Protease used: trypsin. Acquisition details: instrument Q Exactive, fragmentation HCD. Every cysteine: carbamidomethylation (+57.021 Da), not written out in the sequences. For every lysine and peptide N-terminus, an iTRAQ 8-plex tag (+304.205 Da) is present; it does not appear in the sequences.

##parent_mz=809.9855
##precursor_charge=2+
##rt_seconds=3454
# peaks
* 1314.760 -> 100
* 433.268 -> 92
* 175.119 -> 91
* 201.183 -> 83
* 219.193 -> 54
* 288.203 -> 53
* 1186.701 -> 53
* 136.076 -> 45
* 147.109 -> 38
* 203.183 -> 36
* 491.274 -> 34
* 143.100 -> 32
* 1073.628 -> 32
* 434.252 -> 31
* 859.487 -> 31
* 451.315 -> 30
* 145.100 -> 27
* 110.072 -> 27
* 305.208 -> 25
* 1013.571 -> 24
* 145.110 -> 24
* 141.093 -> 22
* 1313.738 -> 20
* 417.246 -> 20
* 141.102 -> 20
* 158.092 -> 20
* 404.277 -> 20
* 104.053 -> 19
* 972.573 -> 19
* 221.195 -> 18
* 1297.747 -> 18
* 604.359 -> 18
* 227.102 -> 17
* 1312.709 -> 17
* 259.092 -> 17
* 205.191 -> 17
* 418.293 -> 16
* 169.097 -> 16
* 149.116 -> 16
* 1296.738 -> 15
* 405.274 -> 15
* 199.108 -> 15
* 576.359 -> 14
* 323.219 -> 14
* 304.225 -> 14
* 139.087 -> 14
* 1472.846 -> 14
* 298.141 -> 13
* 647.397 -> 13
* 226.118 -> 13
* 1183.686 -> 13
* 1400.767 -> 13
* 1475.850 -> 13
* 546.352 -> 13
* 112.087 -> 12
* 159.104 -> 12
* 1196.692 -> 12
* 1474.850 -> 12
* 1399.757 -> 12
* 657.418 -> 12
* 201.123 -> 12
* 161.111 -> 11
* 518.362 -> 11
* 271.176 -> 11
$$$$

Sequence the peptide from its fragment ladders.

The neutral mass calculated from the precursor m/z 809.9855 and charge 2+ is 1617.956 Da.

y series from the C-terminal end, starting value H2O + H+ (19.018):
y1 175.119: +156.101 = R
y2 288.203: +113.084 = L/I
y3 417.246: +129.043 = E
y? 859.487: +442.241 = a gap (residues unknown)
y? 972.573: +113.086 = L/I
y? 1073.628: +101.055 = T
y? 1186.701: +113.073 = L/I
Gap from the last y ion to MH+: 432.26 = Q with the terminal +304.21

b series, reading in from the N-terminus, initial value a proton (1.007):
b1 433.268: +432.261 = Q with the terminal +304.21
b2 546.352: +113.084 = L/I
b3 647.397: +101.045 = T

Reading, N- to C-terminus: QLTL<gap 442.241>ELR (unresolved stretches are given as masses). Mass does not tell L from I, so L stands for either.

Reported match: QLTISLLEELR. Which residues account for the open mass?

SLLE weighs 442.243, for the gap of 442.241.
Peptide mass: 1617.961 Da (calculated).

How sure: firm
What each peak is:
112.087 → R-NH3 immonium
158.092 → y1-NH3
175.119 → y1
271.176 → y2-NH3
288.203 → y2
405.274 → a1
417.246 → y3
433.268 → b1
518.362 → a2
546.352 → b2
647.397 → b3
859.487 → y7
972.573 → y8
1073.628 → y9
1186.701 → y10